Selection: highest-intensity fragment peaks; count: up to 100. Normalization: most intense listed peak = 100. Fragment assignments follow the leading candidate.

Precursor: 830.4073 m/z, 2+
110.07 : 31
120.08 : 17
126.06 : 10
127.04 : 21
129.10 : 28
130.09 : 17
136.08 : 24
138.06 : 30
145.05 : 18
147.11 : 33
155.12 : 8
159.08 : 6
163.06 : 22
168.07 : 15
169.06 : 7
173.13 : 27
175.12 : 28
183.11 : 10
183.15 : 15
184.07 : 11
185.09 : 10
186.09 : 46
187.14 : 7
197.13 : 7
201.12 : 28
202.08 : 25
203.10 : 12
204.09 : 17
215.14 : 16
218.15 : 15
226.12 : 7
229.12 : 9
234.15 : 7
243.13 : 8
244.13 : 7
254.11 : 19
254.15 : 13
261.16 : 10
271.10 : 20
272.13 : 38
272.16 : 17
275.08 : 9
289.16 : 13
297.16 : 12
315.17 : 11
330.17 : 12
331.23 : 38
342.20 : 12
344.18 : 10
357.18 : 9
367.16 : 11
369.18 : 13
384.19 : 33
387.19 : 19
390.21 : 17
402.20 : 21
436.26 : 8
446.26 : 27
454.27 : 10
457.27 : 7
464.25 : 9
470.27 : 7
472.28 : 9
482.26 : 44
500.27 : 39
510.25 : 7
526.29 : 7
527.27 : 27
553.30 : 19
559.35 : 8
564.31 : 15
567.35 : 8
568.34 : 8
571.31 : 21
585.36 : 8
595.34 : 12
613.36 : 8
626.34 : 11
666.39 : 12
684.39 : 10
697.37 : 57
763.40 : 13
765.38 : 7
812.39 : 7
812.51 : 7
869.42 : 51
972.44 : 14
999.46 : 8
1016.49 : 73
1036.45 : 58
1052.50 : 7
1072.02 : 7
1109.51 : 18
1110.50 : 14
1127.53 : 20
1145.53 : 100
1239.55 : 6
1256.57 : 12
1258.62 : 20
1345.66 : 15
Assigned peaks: 110.07: H immonium, 120.08: F immonium, 173.13: a2, 175.12: y1, 183.11: b2-H2O, 201.12: b2, 289.16: y2, 297.16: b3-H2O, 315.17: b3, 330.17: int(SIE), 384.19: b4-H2O, 390.21: y3, 402.20: b4, 510.25: y4-NH3, 527.27: y4, 626.34: y5, 697.37: y6, 869.42: y8, 999.46: y9-NH3, 1016.49: y9, 1127.53: y10-H2O, 1145.53: y10, 1258.62: y11, 1345.66: y12
Suggested sequence: LSNSIEFGDAVHTNR
Conf.: 0.99
Could also be: none close
Calculated monoisotopic mass: 1658.8012 Da; Backbone bonds with an ion: 12 of 14; Neutral mass: 1658.800 Da

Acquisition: Species in the dataset: Spodoptera frugiperda and Trichoplusia ni. Experimental condition: strain: Sf21; material: cells; extract: tryptic peptides, high pH reversed-phase prefractionated; method: MaxQuant Andromeda peak list, HCD FTMS. Digestion protease: trypsin. These are deconvoluted peaks, so an ion of higher charge, the precursor included, can appear at its 1+ m/z.